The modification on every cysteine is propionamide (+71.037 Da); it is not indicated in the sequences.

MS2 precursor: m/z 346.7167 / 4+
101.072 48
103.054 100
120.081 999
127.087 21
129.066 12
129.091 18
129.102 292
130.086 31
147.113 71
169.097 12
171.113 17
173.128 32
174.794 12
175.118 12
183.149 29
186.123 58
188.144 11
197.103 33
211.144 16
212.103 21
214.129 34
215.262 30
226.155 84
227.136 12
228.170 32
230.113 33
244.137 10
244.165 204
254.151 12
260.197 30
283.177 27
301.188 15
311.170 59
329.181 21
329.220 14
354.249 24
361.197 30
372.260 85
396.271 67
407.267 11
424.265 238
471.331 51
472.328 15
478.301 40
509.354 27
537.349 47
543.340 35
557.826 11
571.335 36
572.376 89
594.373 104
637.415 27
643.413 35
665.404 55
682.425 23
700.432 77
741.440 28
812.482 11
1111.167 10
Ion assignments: y1 +K at 147.113 | y2 +P at 244.165 | y3 +K at 372.260 | y4 +V at 471.331 | y5 +T at 572.376 | y6 +A at 643.413 | y7 +G at 700.432 | y8^2 +L at 407.267 | b3 +FGR at 361.197 | b5 +PL at 571.335 | b7 +LG at 741.440 | b8 +A at 812.482 | y1-18 at 129.102 | y1-17 at 130.086 | y2-18 at 226.155 | y2-17 at 227.136 | y3-18 at 354.249 | y7-18 at 682.425 | a5 at 543.340 | int GA-28 at 101.072 | int GA at 129.066 | int LG at 171.113 | int PL-28 at 183.149 | int PL at 211.144 | int GAT-18 at 212.103 | int GR at 214.129 | int VK at 228.170 | int GAT at 230.113 | int GATV at 329.181 | int TVK at 329.220 | int GRPL at 424.265 | immonium F at 120.081
Peptide: FGRPLLGATVKPK, secure
Modifications: none
Formula: C65H110N18O15
Calculated mass: 1382.8398 Da
Precursor error: -1.5 ppm
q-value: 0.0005

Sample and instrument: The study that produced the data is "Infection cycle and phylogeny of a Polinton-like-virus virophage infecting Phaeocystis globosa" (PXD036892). Experimental condition: method: Q Exactive HF. The proteins had been digested by trypsin. The fragments were produced by HCD.